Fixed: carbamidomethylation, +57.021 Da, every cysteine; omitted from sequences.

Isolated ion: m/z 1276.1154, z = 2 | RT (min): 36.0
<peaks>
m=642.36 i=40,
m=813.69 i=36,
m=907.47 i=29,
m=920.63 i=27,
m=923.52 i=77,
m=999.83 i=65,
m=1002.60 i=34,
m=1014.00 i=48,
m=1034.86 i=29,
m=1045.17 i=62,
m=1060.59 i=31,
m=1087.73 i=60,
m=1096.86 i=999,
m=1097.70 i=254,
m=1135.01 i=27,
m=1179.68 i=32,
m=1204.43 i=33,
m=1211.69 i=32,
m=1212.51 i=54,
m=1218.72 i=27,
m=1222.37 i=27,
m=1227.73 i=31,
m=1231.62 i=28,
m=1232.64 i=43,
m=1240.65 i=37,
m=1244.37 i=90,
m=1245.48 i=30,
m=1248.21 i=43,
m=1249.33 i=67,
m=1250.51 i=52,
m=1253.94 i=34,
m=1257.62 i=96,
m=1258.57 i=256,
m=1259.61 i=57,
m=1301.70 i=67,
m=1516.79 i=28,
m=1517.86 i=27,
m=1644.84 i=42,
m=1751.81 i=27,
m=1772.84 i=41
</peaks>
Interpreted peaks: {"642.36": "y5", "1060.59": "y9", "1244.37": "y11", "1301.70": "y12", "1516.79": "y15", "1644.84": "y17", "1772.84": "y19", "1096.86": "y24^2", "907.47": "b12", "1179.68": "b16", "1751.81": "b22", "1227.73": "y11-NH3", "1245.48": "y11+i", "1517.86": "y15+i"}
Assignment: SGSGAPPPGAGAGAGSAGPSPYGTPQIER, 0.90
Mods: none | Formula: C108H167N33O39 | Monoisotopic mass: 2550.2099 Da | Precursor error: +2.5 ppm | Share of listed intensity explained: 49% | Cleavages seen: 10 of 28 | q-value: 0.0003 | Protein's organism: Chlamydomonas reinhardtii | Neutral mass: 2550.216 Da

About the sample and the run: Source species: Chlamydomonas reinhardtii. Conditions of this sample: run type: fraction series; material: whole cells; fraction: 50. Digested with trypsin. Fragmentation technique: CID. Fragment masses are of low resolution, good to about 0.5 m/z.